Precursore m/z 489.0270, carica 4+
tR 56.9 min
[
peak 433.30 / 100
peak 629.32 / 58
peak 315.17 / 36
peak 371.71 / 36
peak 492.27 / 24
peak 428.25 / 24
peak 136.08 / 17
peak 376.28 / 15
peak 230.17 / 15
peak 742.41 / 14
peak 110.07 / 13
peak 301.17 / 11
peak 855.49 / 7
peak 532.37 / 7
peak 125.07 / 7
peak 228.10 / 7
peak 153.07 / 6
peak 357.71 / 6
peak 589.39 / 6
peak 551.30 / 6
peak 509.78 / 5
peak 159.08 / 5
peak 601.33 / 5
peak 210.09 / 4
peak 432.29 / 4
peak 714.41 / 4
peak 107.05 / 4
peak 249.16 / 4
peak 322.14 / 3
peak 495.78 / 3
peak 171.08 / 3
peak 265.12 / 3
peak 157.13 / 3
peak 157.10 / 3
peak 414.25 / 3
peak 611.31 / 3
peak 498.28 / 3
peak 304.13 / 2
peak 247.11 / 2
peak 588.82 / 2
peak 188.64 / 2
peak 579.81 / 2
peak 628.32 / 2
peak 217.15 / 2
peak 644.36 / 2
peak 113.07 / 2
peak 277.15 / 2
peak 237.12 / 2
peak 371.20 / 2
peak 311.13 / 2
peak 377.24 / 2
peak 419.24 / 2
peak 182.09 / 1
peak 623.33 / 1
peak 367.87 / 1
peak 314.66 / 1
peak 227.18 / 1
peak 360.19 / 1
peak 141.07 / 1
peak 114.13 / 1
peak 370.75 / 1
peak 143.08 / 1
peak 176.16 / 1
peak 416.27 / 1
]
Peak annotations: immonium H 110.07, immonium Y 136.08, TG-H2O internal 141.07, GV internal 157.10, TG internal 159.08, y(1)²⁺ 188.64, y(2)²⁺ 217.15, IL internal 227.18, intact tag 230.17, YT-CO internal 237.12, YT-H2O internal 247.11, LY-CO internal 249.16, YT internal 265.12, LY internal 277.15, YTG-H2O internal 304.13, b(3)²⁺ 315.17, YTG internal 322.14, b(4)²⁺ 371.71, y(1) 376.28, b(1) 377.24, y(2)-NH3 416.27, b(5)-H2O²⁺ 419.24, b(5)²⁺ 428.25, y(2) 433.30, b(2) 492.27, b(6)²⁺ 509.78, y(3) 532.37, b(7)-H2O²⁺ 551.30, b(8)-H2O²⁺ 579.81, b(8)²⁺ 588.82, y(4) 589.39, a(3) 601.33, b(3)-H2O 611.31, b(9)-H2O²⁺ 623.33, b(3) 629.32, a(4) 714.41, b(4) 742.41, b(5) 855.49
Best match: [TMT6plex]-FDHILYTGSTGVGK[TMT6plex]
Posterior probability: 99%
PTMs: a TMT 6/10/11-plex tag on the N-terminus and a TMT 6/10/11-plex tag on K14
Chemical formula: C84[13C]8H143N19[15N]2O25
Monoisotopic mass: 1952.0773 Da
Precursor mass error: +0.8 ppm
Intensity explained: 84%
Backbone bonds with an ion: 11 of 13
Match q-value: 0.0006
From protein: Aldehyde dehydrogenase, dimeric NADP-preferring (ALDH3A1, P30838)
Measured neutral mass: 1952.079 Da
Stretches of unproven order: T7-G8, S9-T10

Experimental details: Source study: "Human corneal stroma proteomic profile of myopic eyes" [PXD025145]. Organism: Homo sapiens. Recorded for this sample: run type: fraction series; material: corneal stroma tissue (surgical lenticule); clinical group: myopia; tmt channels: low myopia (3 pools) and high myopia (3 pools); fraction: fraction 14. The proteins had been digested by trypsin. Instrument and fragmentation method: Q Exactive, HCD.